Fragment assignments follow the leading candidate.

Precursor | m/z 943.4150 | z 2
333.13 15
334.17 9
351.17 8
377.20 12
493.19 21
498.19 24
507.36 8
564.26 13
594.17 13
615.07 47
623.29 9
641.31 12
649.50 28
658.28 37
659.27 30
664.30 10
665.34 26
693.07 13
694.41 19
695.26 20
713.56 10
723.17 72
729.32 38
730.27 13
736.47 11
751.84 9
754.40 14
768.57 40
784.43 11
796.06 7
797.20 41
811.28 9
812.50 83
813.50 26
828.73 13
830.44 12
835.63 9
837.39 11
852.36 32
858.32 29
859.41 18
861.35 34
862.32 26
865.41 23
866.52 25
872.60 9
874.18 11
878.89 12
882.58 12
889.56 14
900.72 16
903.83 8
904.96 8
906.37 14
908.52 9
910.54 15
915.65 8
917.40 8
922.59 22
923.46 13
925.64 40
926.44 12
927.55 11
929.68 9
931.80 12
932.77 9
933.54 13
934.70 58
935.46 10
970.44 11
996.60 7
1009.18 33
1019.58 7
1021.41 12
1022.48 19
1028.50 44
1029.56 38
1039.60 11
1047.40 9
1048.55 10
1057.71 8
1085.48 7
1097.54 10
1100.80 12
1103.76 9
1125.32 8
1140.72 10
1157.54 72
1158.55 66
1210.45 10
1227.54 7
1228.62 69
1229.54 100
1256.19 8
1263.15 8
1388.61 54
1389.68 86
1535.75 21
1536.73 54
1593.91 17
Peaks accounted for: y3-H2O (333.13) | y3 (351.17) | b1 (377.20) | y4 (498.19) | y5 (658.28) | y6 (729.32) | y6 13C (730.27) | b5 (736.47) | a6 (837.39) | y7 (858.32) | y7 13C (859.41) | b6 (865.41) | prec-H2O^2 (934.70) | y8 (1021.41) | b7 (1028.50) | b8 (1157.54) | b8 13C (1158.55) | b9 (1228.62) | b10 (1388.61) | b11 (1535.75)
Candidate: [+229.1629]-FGSSQEYEAC[+57.0215]FGQF
Conf.: secure
Formula: C82[13C]4H117N18[15N]O27S | Calculated monoisotopic mass: 1884.8192 Da | Explained intensity: 29% | Bonds covered: 8 of 13 | Protein match: Multifunctional protein CAD (Cad, A0A8I5ZMM2) | Protein positions: 2248-2261 | Organism: Rattus norvegicus | Precursor neutral mass: 1884.815 Da | Specificity: one end was not made by the enzyme

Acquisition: Sample species: Rattus norvegicus. Proteolytic enzyme: trypsin. Instrument used: Orbitrap Fusion Lumos. Fragmentation used: CID. Fragment tolerance: 0.5 m/z.